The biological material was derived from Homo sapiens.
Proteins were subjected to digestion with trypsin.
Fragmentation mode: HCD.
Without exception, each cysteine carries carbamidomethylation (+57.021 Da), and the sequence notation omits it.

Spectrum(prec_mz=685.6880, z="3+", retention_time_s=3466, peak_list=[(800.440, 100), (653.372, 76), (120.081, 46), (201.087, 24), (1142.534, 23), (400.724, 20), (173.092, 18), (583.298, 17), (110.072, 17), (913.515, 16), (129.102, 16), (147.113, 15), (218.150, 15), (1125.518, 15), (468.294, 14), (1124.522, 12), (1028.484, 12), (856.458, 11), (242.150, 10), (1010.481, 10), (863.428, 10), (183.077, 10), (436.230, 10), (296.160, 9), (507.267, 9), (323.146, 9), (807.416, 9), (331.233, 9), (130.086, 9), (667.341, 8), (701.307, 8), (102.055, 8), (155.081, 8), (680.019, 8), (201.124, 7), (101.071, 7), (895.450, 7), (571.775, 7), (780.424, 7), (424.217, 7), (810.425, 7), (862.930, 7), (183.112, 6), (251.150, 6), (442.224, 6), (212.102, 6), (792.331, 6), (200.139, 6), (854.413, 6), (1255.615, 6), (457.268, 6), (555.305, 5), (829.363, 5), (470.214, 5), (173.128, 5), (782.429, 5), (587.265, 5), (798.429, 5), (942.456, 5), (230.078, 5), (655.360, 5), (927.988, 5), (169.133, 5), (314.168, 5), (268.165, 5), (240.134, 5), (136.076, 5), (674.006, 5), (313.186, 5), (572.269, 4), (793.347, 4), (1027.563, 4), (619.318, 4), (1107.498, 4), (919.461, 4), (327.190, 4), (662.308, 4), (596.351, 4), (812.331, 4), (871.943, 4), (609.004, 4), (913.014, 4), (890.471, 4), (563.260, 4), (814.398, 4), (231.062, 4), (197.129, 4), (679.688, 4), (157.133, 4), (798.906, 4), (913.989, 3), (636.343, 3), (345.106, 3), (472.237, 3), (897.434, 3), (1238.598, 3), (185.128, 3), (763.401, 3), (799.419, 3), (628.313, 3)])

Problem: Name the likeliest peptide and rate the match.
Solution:
1. EALQKDLDDNLFGQHLAK (prob. 99%)

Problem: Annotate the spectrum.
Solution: y1 = 147.113, y2 = 218.150, y3 = 331.233, y4 = 468.294, y5 = 596.351, y6 = 653.372, y6(2+) = 327.190, y7 = 800.440, y7(2+) = 400.724, y8 = 913.515, y8(2+) = 457.268, y9 = 1027.563, y14(2+) = 807.416, y16(2+) = 927.988, b2 = 201.087, b3 = 314.168, b4 = 442.224, b7 = 798.429, b9 = 1028.484, b10 = 1142.534, b10(2+) = 571.775, b11 = 1255.615, b11(2+) = 628.313, b16(2+) = 919.461, y1-H2O = 129.102, y1-NH3 = 130.086, y2-H2O = 200.139, y2-NH3 = 201.124, y6-NH3 = 636.343, y14-NH3(2+) = 798.906, b2-H2O = 183.077, b3-H2O = 296.160, b4-H2O = 424.217, b6-H2O = 667.341, b7-H2O = 780.424, b8-H2O = 895.450, b9-H2O = 1010.481, b10-H2O = 1124.522, b10-NH3 = 1125.518, b10-NH3(2+) = 563.260, b11-NH3 = 1238.598, b15-NH3(2+) = 854.413, a1 = 102.055, a2 = 173.092, precursor-H2O(3+) = 679.688, precursor-NH3(3+) = 680.019, internal-AL-CO = 157.133, internal-AL = 185.128, internal-DN = 230.078, internal-DD = 231.062, internal-LQ = 242.150, internal-HL = 251.150, internal-ALQ = 313.186, internal-GQH = 323.146, internal-DDN = 345.106, internal-GQHL = 436.230, internal-FGQH = 470.214, internal-KDLD = 472.237, imm. Q = 101.071, imm. H = 110.072, imm. F = 120.081

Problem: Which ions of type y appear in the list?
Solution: y1, y2, y3, y4, y5, y6, y7, y8, y9, y14 and y16.

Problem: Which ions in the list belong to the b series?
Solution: b2, b3, b4, b7, b9, b10, b11 and b16.

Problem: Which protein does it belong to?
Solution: Torsin-1A (TOR1A, O14656), residues 59 to 76.

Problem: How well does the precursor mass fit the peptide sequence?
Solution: Calculated m/z: 685.6884; error: -0.5 ppm.